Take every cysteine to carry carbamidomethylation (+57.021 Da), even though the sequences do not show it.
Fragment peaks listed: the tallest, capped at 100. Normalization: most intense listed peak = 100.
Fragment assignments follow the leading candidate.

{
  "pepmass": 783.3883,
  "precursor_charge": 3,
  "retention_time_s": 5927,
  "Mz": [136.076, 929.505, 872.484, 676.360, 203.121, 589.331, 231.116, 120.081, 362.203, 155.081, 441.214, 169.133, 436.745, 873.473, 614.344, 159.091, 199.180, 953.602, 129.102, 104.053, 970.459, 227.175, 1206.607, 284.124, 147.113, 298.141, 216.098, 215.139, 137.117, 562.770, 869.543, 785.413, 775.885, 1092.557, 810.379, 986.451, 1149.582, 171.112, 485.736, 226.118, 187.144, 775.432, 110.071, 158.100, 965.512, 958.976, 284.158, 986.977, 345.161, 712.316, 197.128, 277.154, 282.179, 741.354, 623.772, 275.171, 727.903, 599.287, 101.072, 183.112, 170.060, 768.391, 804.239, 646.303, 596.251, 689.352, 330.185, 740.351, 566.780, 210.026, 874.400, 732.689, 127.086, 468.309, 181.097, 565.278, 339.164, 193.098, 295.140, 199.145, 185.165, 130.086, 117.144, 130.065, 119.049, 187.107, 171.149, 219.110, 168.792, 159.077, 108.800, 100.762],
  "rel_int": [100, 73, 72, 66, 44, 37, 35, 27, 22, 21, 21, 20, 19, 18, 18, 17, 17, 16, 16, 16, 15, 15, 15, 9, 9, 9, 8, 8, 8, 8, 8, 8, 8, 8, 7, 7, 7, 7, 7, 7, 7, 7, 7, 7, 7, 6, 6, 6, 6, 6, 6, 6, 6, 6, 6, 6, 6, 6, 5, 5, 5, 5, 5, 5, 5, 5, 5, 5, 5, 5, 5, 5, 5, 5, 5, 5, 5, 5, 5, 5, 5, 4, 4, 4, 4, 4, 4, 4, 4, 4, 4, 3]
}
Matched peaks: y1 147.11, y3 275.17, y4 362.20, y7 589.33, y8 676.36, y9 775.43, y10 872.48, y10²⁺ 436.75, y11 929.51, y12 1092.56, y13 1149.58, y14 1206.61, b2 231.12, b3 330.19, b8 741.35, b11 970.46, y1-H2O 129.10, y1-NH3 130.09, y13-NH3²⁺ 566.78, b9-H2O 810.38, a2 203.12, int(GP-CO) 127.09, int(GP) 155.08, int(AS) 159.08, int(PV-CO) 169.13, int(AV) 171.11, int(VV-CO) 171.15, int(VS) 187.11, int(PV) 197.13, int(VV) 199.15, int(TGG) 216.10, int(GPE) 284.12, int(PVS) 284.16, int(PEA) 298.14, imm. M 104.05, imm. Y 136.08
Rank 1: MVVGGPEASAAATGGYGPVSGAVSGAK [99%]
Mods: none; Elemental formula: C100H162N28O35S; Explained intensity: 62%; Backbone bonds with an ion: 15 of 26; Source protein: Serum response factor (SRF, P11831); Residues: 109-135; Protein's organism: Homo sapiens; Order taken from the database: M1-V2, G4-A8, S9-A11, A12-T13, G21-V23, G25-A26

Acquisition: Sample source (organism): Homo sapiens. The sample: material: cultured cells; method: SILAC triplex (light, medium, heavy), Q Exactive HCD DDA; mixed cell types: embryonic stem cells, embryonic stem cell-derived MSC, bone marrow-derived MSC; extract: chromatin-bound protein fraction; fraction: 5. The peptide ions were fragmented by HCD.